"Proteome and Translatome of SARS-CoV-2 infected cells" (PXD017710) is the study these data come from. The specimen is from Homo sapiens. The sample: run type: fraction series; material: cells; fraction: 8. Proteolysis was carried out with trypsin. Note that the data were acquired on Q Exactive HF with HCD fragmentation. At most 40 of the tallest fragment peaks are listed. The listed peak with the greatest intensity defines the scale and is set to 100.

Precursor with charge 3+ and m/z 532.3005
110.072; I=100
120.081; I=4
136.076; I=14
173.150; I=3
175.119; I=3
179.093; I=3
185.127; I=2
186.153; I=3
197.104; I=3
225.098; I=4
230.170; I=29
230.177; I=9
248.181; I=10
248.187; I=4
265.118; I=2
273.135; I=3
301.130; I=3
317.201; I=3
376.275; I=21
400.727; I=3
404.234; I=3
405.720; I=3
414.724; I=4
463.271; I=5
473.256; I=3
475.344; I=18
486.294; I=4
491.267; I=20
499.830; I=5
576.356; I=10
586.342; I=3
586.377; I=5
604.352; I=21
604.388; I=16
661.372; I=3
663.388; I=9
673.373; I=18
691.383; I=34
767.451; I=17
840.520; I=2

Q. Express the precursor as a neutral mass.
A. Mass (neutral) 1593.880 Da, computed as (m/z − 1.00728) × 3.

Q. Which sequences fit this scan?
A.
1. [TMT6plex]-SSSLSHYEVK[TMT6plex] [99%]

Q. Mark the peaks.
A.
imm H: 110.072
imm Y: 136.076
int. SH-CO: 197.104
int. SH: 225.098
whole tag: 230.170
int. HY-CO: 273.135
int. HY: 301.130
b1: 317.201
y1: 376.275
b2: 404.234
b6-H2O 2+: 405.720
b6 2+: 414.724
a3: 463.271
b3-H2O: 473.256
y2: 475.344
b3: 491.267
a4: 576.356
b4-H2O: 586.342
y3-H2O: 586.377
b4: 604.352
y3: 604.388
a5: 663.388
b5-H2O: 673.373
b5: 691.383
y4: 767.451

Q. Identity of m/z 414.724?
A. m/z 414.724, ion b6 2+, the first 6 residues (SSSLSH), charge 2+.